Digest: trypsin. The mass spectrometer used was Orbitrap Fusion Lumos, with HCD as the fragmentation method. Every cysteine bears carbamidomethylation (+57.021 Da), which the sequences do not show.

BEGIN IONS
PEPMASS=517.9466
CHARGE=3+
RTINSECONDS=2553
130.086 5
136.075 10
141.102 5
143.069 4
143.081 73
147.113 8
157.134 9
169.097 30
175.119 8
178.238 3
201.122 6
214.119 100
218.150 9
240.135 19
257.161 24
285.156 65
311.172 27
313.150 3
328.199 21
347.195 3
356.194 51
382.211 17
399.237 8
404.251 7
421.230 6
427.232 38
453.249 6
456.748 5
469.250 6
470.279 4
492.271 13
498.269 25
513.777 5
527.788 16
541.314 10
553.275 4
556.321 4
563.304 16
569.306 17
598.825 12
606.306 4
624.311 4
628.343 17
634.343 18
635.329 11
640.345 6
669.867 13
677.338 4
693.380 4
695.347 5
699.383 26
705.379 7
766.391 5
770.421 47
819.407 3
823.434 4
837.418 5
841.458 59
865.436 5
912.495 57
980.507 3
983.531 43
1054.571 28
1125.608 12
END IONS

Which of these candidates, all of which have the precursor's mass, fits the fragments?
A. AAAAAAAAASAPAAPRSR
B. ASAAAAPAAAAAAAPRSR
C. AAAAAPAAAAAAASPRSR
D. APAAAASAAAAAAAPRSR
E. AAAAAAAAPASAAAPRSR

Best fit: A
The b and y ions that match come to 21 for A, 1 for B, 10 for C, 6 for D and 18 for E.

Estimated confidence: 98%
Explained peaks: 214.119 (b3), 143.081 (b2), 285.156 (b4), 912.495 (y9), 356.194 (b5), 983.531 (y10), 427.232 (b6), 169.097 (int. AP), 1054.571 (y11), 311.172 (int. APAA), 498.269 (b7), 257.161 (a4), 328.199 (a5), 240.135 (int. APA), 634.343 (y14++), 569.306 (b8), 563.304 (y12++), 527.788 (y11++), 669.867 (y15++), 492.271 (y10++), 598.825 (y13++), 1125.608 (y12), 175.119 (y1), 399.237 (a6), 705.379 (y16++), 640.345 (b9), 456.748 (y9++), 141.102 (int. AP-CO)